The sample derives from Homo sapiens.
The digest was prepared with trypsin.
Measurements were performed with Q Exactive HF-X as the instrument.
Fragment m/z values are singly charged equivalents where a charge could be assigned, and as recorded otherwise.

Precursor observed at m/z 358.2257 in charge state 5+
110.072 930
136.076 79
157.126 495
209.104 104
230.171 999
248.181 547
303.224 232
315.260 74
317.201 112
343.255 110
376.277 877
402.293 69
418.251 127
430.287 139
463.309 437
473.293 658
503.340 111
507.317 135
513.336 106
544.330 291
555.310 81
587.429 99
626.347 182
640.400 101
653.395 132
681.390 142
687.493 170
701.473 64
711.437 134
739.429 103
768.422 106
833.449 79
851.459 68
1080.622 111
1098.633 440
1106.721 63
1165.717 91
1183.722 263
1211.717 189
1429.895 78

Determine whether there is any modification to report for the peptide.
Yes. Mods: a TMT 6/10/11-plex tag on the N-terminus, a TMT 6/10/11-plex tag on K1 and a TMT 6/10/11-plex tag on K10.

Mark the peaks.
230.171 whole tag; 110.072 imm H; 376.277 y1+; 1098.633 b6+; 463.309 y2+; 1183.722 a7+; 1211.717 b7+; 1080.622 b6-H2O+; 587.429 b1+

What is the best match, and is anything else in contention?
[TMT6plex]-K[TMT6plex]DAHSTLLSK[TMT6plex]
ID confidence: very high, 99%

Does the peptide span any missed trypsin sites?
1 skipped, after K1.

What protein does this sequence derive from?
Protein NipSnap homolog 1 (NIPSNAP1, Q9BPW8), residues 56 to 65.

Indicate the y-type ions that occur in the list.
y1 and y2.